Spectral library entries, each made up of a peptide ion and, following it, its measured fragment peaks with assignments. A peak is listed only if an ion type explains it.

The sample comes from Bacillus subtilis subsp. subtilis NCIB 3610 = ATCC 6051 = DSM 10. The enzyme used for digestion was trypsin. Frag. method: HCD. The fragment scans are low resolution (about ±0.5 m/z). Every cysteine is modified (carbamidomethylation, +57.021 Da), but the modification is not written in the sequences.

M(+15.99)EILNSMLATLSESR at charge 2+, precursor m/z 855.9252
[
'244.06','11.8' "y2-H2O"
'249.18','44.6' "a2"
'262.17','15.1' "y2"
'277.15','58.0' "b2"
'362.08','13.2' "a3"
'390.20','100.0' "b3"
'478.17','18.6' "y4"
'485.22','8.6' "b4-H2O"
'503.10','9.6' "b4"
'591.15','17.9' "y5"
'692.24','19.9' "y6"
'763.22','33.0' "y7"
'764.35','11.2' "y7+i"
'876.43','28.9' "y8"
'1007.26','21.8' "y9"
'1008.26','8.6' "y9+i"
'1094.43','29.4' "y10"
'1095.52','13.1' "y10+i"
]
Confidence: 99%

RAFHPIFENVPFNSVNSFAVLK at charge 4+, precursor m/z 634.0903
[
'260.25','7.0' "y2"
'359.22','16.1' "y3"
'361.88','9.8' "b6(2+)"
'435.48','12.8' "b7(2+)"
'500.01','22.5' "b8(2+)"
'512.27','23.0' "b4"
'513.31','6.0' "b4+i"
'553.36','8.3' "b14(3+)"
'557.01','100.0' "b9(2+)"
'577.26','4.9' "y5"
'586.17','9.9' "b15(3+)"
'592.22','7.1' "b5-NH3"
'606.66','74.2' "b10(2+)"
'647.25','12.9' "y6-NH3 or b17-H2O(3+)"
'664.33','5.9' "y6"
'778.30','27.3' "y7"
'779.41','13.8' "y7+i"
'877.47','6.0' "y8"
'964.43','7.0' "y9"
'1078.54','5.1' "y10"
'1079.53','4.3' "y10+i"
]
Confidence: 99%

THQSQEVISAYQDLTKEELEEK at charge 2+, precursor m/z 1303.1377
[
'239.06','100.0' "b2"
'276.11','26.2' "y2"
'348.96','7.3' "b3-H2O"
'367.12','76.9' "b3"
'368.12','24.0' "b3+i"
'405.16','7.7' "y3"
'454.03','14.1' "b4"
'518.35','14.4' "y4"
'554.31','7.6' "a5"
'582.18','16.0' "b5"
'647.14','37.5' "y5"
'648.22','11.2' "y5+i"
'683.15','11.8' "a6"
'711.32','22.9' "b6"
'758.22','7.6' "y6-H2O"
'810.32','56.9' "b7"
'811.17','36.2' "b7+i"
'895.39','10.6' "a8"
'905.35','14.1' "b8-H2O"
'923.32','28.5' "b8"
'1005.48','15.6' "y8"
'1118.48','14.8' "y9"
]
Confidence: 99%

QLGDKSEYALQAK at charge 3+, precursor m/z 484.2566
[
'214.14','24.3' "a2"
'218.21','31.5' "y2"
'242.18','15.7' "b2"
'346.24','27.9' "y3"
'459.25','68.5' "y4"
'460.30','12.6' "y4+i"
'478.42','100.0' "precursor-H2O(3+)"
'519.47','18.6' "y9(2+)"
'524.21','11.2' "b5-H2O"
'530.25','77.8' "y5"
'531.29','16.2' "y5+i"
'542.35','17.5' "b5"
'605.26','35.0' "y11(2+)"
'693.29','39.0' "y6"
'694.21','13.4' "y6+i"
'822.35','13.1' "y7"
'909.39','21.5' "y8"
'910.56','12.2' "y8+i"
]
Confidence: 99%